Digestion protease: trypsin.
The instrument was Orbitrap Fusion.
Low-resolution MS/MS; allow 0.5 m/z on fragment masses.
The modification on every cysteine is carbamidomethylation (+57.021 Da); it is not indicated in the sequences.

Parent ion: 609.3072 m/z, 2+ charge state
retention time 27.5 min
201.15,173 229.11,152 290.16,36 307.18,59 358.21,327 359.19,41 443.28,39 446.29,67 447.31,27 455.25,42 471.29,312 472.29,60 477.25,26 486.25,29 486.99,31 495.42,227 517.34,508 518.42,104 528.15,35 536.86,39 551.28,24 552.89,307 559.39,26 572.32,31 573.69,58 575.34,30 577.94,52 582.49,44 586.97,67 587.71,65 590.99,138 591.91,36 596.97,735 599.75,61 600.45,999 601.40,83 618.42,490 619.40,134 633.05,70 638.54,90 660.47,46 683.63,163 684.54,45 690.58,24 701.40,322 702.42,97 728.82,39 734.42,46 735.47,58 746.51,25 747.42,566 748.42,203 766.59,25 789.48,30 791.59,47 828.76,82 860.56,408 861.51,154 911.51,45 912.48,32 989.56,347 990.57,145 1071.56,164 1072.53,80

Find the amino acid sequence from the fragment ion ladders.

Precursor m/z 609.3072 at 2+ works out to 1216.600 Da neutral mass.

The y-ion series, read from the C-terminus, with a start of 19.018 (water plus a proton):
y2 307.18: +288.16 = a gap consistent with C(+57.02) + K/Q
y4 517.34: +210.16 = a gap consistent with L/I + P
y5 618.42: +101.08 = T
y6 747.42: +129.00 = E
y7 860.56: +113.14 = L/I
y8 989.56: +129.00 = E
Step from the last y ion to MH+: 228.05 = a gap consistent with D + L/I, or E + V, or M + P, or N + N

The b series is read from the N-terminus and starts from a proton (1.007):
b2 229.11: +228.10 = a gap consistent with D + L/I, or E + V, or M + P, or N + N
b3 358.21: +129.10 = E
b4 471.29: +113.08 = L/I
b6 701.40: +230.11 = a gap consistent with D + D, or E + T, or M + V
b8 911.51: +210.11 = a gap consistent with L/I + P
b9 1071.56: +160.05 = C(+57.02)
(MH+ - H2O) less the final b ion: 128.04 = K/Q

Result: [228.10 Da]ELET[210.11 Da]C(K/Q), incomplete where a mass is shown. L = Leu or Ile.

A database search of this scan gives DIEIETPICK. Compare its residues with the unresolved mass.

DI accounts for the 228.10 gap (calc. 228.111).
PI accounts for the 210.11 gap (calc. 210.137).
The whole peptide comes to 1216.601 Da, against 1216.600 measured.

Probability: 99%
Assignments:
ion	m/z
precursor-H2O++	600.45
y6	747.42
y4	517.34
y5	618.42
y7	860.56
y8	989.56
b3	358.21
b6	701.40
b4	471.29
y8++	495.42
y6 13C	748.42
a2	201.15
b9	1071.56
y7 13C	861.51
b2	229.11
y8 13C	990.57
y5 13C	619.40
y4 13C	518.42
b6 13C	702.42
b9 13C	1072.53
b4 13C	472.29
y2	307.18
b8	911.51
b3 13C	359.19
a4	443.28
y2-NH3	290.16
b8 13C	912.48
a5	572.32